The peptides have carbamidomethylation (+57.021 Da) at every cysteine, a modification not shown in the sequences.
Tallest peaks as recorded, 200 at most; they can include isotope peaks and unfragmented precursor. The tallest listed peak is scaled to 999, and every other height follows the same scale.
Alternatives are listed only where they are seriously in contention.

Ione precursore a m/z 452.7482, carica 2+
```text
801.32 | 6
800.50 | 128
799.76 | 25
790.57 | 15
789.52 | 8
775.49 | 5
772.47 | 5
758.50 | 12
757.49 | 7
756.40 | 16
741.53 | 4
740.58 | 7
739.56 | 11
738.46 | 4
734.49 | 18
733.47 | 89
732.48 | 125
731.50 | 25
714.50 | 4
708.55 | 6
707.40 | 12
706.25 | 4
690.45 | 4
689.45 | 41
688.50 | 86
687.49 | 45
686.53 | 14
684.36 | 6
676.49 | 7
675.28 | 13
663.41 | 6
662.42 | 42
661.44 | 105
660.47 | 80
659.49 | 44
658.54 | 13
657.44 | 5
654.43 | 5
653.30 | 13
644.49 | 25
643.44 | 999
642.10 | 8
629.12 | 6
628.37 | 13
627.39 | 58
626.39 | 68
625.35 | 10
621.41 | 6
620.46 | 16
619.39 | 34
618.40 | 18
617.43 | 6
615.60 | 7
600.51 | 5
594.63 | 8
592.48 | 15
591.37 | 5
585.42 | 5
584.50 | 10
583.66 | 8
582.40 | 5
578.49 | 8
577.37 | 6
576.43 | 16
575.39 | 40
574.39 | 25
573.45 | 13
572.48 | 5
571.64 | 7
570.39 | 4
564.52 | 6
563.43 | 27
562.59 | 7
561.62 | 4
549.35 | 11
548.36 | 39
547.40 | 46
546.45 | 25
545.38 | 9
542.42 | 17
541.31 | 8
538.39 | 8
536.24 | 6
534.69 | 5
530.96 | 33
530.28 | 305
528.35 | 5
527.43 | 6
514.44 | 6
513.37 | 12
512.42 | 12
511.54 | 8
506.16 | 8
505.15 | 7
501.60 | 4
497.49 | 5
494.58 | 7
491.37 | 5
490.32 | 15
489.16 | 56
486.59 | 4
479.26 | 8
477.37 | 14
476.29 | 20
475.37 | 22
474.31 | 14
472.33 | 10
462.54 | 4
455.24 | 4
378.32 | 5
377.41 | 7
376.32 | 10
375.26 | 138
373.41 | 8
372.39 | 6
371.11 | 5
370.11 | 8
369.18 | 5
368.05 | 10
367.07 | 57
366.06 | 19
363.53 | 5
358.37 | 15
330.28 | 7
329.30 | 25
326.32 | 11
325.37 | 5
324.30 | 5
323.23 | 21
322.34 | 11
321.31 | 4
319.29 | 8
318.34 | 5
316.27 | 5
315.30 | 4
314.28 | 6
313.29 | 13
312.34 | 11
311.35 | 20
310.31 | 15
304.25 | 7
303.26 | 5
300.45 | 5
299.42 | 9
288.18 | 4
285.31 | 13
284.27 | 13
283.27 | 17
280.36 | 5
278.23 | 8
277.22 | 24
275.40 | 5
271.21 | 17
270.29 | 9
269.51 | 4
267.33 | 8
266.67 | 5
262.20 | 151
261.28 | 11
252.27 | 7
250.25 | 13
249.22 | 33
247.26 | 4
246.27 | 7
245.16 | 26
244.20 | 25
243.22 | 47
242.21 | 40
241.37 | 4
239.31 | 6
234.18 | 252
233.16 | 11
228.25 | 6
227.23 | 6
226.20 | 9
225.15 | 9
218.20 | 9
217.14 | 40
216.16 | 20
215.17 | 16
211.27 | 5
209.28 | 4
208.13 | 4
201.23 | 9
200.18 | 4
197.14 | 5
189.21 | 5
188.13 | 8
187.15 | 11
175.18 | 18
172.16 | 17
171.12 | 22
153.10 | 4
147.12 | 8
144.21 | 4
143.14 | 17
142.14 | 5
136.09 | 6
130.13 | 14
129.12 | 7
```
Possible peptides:
#1 NFLNPTAK (firm)
Chemical formula: C41H65N11O12; Share of listed intensity explained: 43%; Bonds covered: 4 of 7; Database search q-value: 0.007; Protein match: RNA-binding transcriptional accessory protein (B9G79_13785, A0A1Z3NAR8); Protein positions: 150-157; Organism: Bdellovibrio bacteriovorus; Residues the ladder does not order: N1-F2, P5-T6, A7-K8
Assigned peaks:
y5	530.28
y6	643.44
b2	262.20
b3	375.26
b4	489.16
b6	687.49
y6-NH3	626.39
b2-NH3	245.16
a2	234.18
b3 isotope	376.32
b4 isotope	490.32
y6 isotope	644.49

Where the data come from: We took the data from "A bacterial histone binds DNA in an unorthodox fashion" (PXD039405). Recorded for this sample: organism: Bdellovibrio bacteriovorus; material: cells; extract: sucrose gradient top fraction (soluble cytosolic proteins); method: LTQ Orbitrap Velos, CID, 120 min stepped gradient. The peptides result from digestion with trypsin. Peptides were fragmented with CID. MS2 resolution: low (0.5 m/z tolerance).